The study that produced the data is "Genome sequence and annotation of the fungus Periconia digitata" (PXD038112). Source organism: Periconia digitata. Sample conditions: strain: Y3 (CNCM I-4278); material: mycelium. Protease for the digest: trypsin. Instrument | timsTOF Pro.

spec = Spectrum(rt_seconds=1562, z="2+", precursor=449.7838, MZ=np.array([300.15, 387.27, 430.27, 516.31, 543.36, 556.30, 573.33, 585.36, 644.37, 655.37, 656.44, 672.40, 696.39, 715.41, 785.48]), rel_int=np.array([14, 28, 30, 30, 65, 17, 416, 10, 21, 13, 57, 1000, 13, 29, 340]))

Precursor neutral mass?
897.553 Da = 2 × (m/z − 1.00728).

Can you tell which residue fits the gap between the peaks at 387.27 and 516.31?
The observed gap, 129.04, agrees with the residue mass of glutamate (E), 129.04.

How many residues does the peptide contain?
The peptide has 8 residues.

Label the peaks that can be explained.
387.27: y_3 +IVR, 516.31: y_4 +E, 573.33: y_5 +G, 672.40: y_6 +V, 785.48: y_7 +L, 556.30: y_5-NH3, 655.37: y_6-NH3, 300.15: int GEI

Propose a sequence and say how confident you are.
ILVGEIVR 99%

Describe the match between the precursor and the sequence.
Calculated m/z 449.7897 implies an error of -13.0 ppm.

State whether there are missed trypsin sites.
None present.

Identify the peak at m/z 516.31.
m/z 516.31 is assigned as y_4, that is, the last 4 residues (EIVR), charge 1+.

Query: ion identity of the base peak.
The annotation at m/z 672.40 is y_6, which stands for the last 6 residues (VGEIVR), charge 1+.